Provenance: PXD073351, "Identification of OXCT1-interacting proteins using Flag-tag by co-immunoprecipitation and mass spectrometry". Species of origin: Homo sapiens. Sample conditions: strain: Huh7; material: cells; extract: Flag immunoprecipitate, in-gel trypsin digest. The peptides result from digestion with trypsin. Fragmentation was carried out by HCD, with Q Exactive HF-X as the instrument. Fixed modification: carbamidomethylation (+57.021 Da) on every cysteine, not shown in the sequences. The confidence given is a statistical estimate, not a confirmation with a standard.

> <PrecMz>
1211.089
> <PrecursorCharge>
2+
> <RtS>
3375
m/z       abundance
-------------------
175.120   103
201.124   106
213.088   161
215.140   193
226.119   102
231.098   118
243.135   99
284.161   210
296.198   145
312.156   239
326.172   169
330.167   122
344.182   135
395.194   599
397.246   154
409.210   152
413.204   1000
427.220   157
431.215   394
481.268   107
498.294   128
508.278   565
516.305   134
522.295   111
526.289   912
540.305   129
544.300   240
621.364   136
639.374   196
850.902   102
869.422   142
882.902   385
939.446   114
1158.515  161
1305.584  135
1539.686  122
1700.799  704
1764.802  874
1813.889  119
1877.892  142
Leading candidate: ETVTILPGASFFSSDESFAM(+15.99)IR
Estimated probability: 0.90
Modifications: oxidation on M20 | Chemical formula: C108H165N25O36S | Calculated monoisotopic mass: 2420.1570 Da | Share of listed intensity explained: 70% | Backbone bonds with an ion: 10 of 21 | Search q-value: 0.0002 | Protein match: Succinyl-CoA:3-ketoacid coenzyme A transferase 1, mitochondrial (OXCT1, P55809) | Residues: 369-390 | Order not fixed by the main ion series: E1-T2, P7-A9, S10-F11, S13-D15, E16-I21
Marked peaks:
y(1)	175.120
internal TV	201.124
b(2)-H2O	213.088
internal TI	215.140
internal PGA	226.119
b(2)	231.098
b(3)-H2O	312.156
b(3)	330.167
b(4)-H2O	413.204
b(4)	431.215
a(5)	516.305
b(5)-H2O	526.289
b(5)	544.300
b(6)-H2O	639.374
y(16)-CH4SO++	850.902
y(7)	869.422
y(16)++	882.902
y(17)++	939.446
y(10)	1158.515
y(11)	1305.584
y(13)	1539.686
y(16)-CH4SO	1700.799
y(16)	1764.802
y(17)-CH4SO	1813.889
y(17)	1877.892